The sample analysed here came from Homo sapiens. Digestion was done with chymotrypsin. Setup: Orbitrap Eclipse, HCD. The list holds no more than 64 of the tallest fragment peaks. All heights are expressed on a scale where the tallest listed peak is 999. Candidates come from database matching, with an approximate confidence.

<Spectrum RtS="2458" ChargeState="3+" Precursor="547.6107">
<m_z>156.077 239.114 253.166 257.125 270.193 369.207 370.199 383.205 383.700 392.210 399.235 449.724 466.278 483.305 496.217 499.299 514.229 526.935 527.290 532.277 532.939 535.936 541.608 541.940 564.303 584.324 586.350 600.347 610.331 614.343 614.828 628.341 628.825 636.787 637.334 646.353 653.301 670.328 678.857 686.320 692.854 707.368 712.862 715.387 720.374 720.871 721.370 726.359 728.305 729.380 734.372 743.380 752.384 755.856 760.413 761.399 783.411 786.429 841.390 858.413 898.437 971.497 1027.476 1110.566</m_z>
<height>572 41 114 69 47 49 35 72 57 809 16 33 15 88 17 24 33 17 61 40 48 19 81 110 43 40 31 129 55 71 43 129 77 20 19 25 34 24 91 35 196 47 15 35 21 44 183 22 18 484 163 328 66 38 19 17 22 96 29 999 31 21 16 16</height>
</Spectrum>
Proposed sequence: IRVNMEDLREQTH
Confidence: very strong, 99%
Elemental formula: C67H113N23O23S
Calculated monoisotopic mass: 1639.8100 Da
Mass error: +0.1 ppm
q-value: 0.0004
Neutral mass: 1639.810 Da
Order not shown by the fragments: I1-R2
Peak annotations: 156.077: y1, 239.114: y2-H2O, 253.166: b2-NH3, 257.125: y2, 270.193: b2, 383.205: y6-H2O(2+), 383.700: y6-NH3(2+), 392.210: y6(2+), 399.235: LRE internal, 449.724: y7(2+), 466.278: b4-NH3, 483.305: b4, 496.217: y4-H2O, 514.229: y4, 541.608: prec-H2O(3+), 541.940: prec-NH3(3+), 564.303: b9(2+), 586.350: a5, 614.343: b5, 628.825: b10(2+), 636.787: y10(2+), 653.301: y5-NH3, 670.328: y5, 686.320: y11(2+), 692.854: b11(2+), 726.359: b6-NH3, 734.372: b12-H2O(2+), 743.380: b6, 755.856: y12-NH3(2+), 783.411: y6, 841.390: b7-NH3, 858.413: b7, 898.437: y7, 971.497: b8, 1027.476: y8, 1110.566: b9-NH3